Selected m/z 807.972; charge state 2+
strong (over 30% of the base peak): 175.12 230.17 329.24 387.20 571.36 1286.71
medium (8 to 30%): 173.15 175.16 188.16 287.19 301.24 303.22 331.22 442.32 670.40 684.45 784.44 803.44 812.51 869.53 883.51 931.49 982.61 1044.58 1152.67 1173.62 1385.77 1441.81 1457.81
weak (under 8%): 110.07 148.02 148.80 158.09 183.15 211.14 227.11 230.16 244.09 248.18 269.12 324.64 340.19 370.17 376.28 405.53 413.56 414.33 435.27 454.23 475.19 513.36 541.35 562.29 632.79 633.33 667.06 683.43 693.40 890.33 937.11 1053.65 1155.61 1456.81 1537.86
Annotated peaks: y(1)-17 158.09, y(1) 175.12, intact tag 230.17, a(1) 301.24, b(1) 329.24, y(4)-17 387.20, a(2) 414.33, b(2) 442.32, y(6) 562.29, b(3) 571.36, y(7) 633.33, b(4) 684.45, y(9) 803.44, b(5) 812.51, b(6) 869.53, y(10) 931.49, b(7) 982.61, y(11) 1044.58, b(8) 1053.65, y(12)-18 1155.61, y(12) 1173.62, y(13) 1286.71
ID: (tmt)-VIELQGIAGTSAAR
ID confidence: almost certain
Competing matches: -
Molecular formula: C67[13C]4H124N19[15N]O22 | Calculated monoisotopic mass: 1613.9304 Da | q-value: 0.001 | Precursor neutral mass: 1613.929 Da

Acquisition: enzyme=trypsin. Acquisition was done on Orbitrap Fusion Lumos.